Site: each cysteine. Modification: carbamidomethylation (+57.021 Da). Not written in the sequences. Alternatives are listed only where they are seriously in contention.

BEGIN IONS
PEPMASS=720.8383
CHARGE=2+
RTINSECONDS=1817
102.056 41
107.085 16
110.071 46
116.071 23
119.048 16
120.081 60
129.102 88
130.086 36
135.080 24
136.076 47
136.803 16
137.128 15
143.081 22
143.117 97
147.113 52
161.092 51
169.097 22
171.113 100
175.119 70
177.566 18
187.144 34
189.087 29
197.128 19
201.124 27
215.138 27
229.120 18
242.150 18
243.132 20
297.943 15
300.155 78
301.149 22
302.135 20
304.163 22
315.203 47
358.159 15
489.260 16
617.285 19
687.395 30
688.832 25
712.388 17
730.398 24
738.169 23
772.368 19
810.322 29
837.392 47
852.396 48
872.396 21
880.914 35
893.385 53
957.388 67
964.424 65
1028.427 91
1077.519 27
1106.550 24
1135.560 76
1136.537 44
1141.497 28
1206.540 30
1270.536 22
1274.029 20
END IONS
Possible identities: {"AVEIAFETM[Oxidation]EER": 0.99}
PTMs: oxidation on M9 | Molecular formula: C61H97N15O23S | Calculated mass: 1439.6602 Da | Mass error: +1.2 ppm | Share of listed intensity explained: 36% | Cleavages seen: 7 of 11 | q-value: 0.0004 | Protein match: Cysteine desulfurase IscS (nifS, B0MA19) | Residues: 250-261 | Residues the ladder does not order: A1-V2, E7-E10
Peak annotations: 102.056 is Imm-E; 120.081 is Imm-F; 143.117 is a2; 171.113 is b2; 175.119 is y1; 300.155 is b3; 304.163 is y2; 617.285 is y5-CH4SO; 688.832 is parent-CH4SO²⁺; 810.322 is y6; 957.388 is y7; 1028.427 is y8; 1077.519 is y9-CH4SO; 1141.497 is y9; 1270.536 is y10

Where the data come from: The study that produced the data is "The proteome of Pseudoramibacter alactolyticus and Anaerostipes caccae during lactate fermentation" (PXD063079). The study covers Anaerostipes caccae and Pseudoramibacter alactolyticus. Recorded for this sample: material: cells; time: mid-exponential phase. Digestion protease: trypsin. Instrument: Q Exactive (fragmentation by HCD).